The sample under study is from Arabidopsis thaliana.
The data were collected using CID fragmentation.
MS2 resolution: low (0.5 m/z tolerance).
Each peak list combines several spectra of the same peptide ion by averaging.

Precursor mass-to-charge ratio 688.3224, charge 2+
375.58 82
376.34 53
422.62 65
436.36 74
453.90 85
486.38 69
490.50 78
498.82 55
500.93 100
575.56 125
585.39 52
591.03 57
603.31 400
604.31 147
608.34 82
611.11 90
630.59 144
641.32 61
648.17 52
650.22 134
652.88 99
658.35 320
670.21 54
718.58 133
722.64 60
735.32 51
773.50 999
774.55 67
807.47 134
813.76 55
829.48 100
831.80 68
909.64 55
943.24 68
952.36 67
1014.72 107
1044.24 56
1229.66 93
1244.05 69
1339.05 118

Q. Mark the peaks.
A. y6+ 658.35, y7+ 773.50, y10+ 1014.72, b5+ 490.50, b6+ 603.31, b7+ 718.58, b12+ 1229.66, y6-NH3+ 641.32, b6-H2O+ 585.39, b6+ isotope 604.31, y7+ isotope 774.55

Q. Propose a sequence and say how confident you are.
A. DVFAGIDPDLDAQ
Chance of being right: 99%

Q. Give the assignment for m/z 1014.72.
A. Identity of m/z 1014.72: y10+ - the last 10 residues (AGIDPDLDAQ), charge 1+.

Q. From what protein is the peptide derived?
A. Photosystem II CP47 reaction center protein (psbB, P56777), residues 477 to 489.

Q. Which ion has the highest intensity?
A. The peak at m/z 773.50 is y7+: the last 7 residues (DPDLDAQ), charge 1+.